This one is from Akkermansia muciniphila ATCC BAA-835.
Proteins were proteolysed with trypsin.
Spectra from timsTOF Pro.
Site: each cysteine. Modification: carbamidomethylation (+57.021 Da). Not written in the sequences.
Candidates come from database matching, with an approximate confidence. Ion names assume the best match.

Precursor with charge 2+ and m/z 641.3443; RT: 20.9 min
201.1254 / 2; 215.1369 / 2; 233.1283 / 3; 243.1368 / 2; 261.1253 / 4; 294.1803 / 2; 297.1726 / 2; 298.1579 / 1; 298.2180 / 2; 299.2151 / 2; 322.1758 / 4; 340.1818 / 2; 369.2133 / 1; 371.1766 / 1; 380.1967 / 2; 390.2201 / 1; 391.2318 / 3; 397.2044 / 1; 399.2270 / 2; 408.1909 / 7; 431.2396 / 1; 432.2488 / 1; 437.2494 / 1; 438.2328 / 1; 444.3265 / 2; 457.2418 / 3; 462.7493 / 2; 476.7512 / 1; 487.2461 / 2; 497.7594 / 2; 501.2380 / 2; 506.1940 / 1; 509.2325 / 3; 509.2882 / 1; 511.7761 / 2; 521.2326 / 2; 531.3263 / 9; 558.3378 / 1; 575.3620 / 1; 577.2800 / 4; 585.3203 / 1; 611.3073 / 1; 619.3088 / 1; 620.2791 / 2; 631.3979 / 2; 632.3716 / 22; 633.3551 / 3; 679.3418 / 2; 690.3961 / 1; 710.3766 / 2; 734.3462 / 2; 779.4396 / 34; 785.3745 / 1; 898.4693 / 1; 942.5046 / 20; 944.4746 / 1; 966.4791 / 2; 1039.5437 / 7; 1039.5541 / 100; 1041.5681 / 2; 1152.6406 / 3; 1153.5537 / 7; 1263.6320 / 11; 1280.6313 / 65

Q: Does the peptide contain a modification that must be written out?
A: No, none.

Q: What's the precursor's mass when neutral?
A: 1280.674 Da; that is (m/z − 1.00728) times 2.

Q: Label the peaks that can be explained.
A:
215.14 → a2
233.13 → internal-PY-CO
243.14 → b2
261.13 → internal-PY
322.18 → b3-H2O
340.18 → b3
390.22 → y7 2+
408.19 → internal-PYF
462.75 → y8-H2O 2+
531.33 → y5
632.37 → y6
679.34 → internal-PYFTGI
779.44 → y7
942.50 → y8
1039.55 → y9
1152.64 → y10

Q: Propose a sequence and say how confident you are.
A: ELPYFTGISVR - secure, 99%

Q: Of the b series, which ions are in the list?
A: b2 and b3.